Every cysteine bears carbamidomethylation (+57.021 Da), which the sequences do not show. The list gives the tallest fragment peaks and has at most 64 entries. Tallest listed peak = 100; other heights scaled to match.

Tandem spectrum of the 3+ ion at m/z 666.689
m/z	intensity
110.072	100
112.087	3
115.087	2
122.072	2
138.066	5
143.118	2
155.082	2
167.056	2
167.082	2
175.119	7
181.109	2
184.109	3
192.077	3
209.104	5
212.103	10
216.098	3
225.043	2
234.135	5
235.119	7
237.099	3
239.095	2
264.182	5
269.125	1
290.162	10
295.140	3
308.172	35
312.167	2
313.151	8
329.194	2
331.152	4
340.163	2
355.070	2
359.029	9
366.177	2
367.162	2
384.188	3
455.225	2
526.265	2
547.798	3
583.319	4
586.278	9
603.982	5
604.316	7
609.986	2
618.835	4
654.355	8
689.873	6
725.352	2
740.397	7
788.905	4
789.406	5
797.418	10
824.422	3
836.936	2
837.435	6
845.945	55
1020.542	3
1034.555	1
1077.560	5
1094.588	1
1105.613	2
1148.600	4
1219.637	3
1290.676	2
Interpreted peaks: 175.119 [y1] | 329.194 [y3] | 586.278 [y5] | 1094.588 [y10] | 547.798 [y10 2+] | 583.319 [y11 2+] | 618.835 [y12 2+] | 654.355 [y13 2+] | 689.873 [y14 2+] | 740.397 [y15 2+] | 797.418 [y16 2+] | 845.945 [y17 2+] | 609.986 [y18 3+] | 308.172 [b3] | 312.167 [y3-NH3] | 725.352 [y6-NH3] | 824.422 [y7-NH3] | 1020.542 [y9-NH3] | 1077.560 [y10-NH3] | 1148.600 [y11-NH3] | 1219.637 [y12-NH3] | 1290.676 [y13-NH3] | 788.905 [y16-NH3 2+] | 836.936 [y17-H2O 2+] | 837.435 [y17-NH3 2+] | 290.162 [b3-H2O] | 143.118 [a2] | 155.082 [internal GP] | 181.109 [internal AH-CO] | 184.109 [internal PN-CO] | 209.104 [internal AH] | 212.103 [internal PN] | 216.098 [internal NT] | 235.119 [internal HP] | 295.140 [internal PNT-H2O] | 313.151 [internal PNT] | 384.188 [internal PNTA] | 455.225 [internal PNTAA] | 526.265 [internal PNTAAA] | 110.072 [imm H] | 112.087 [imm R-NH3] | 789.406 [y16-NH3 2+ 13C]
Candidate sequences:
1. VAHPNTAAAAGPVVRPCPGR, 0.99
Mods: only the fixed ones
Theoretical neutral mass: 1997.0377 Da
Matched intensity: 84%
Protein's organism: Equus caballus

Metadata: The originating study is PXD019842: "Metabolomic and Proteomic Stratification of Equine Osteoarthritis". The sample analysed here came from Equus caballus. Sample details: material: synovial fluid; extract: native (no depletion). Digestion enzyme: trypsin. Recorded on Q Exactive.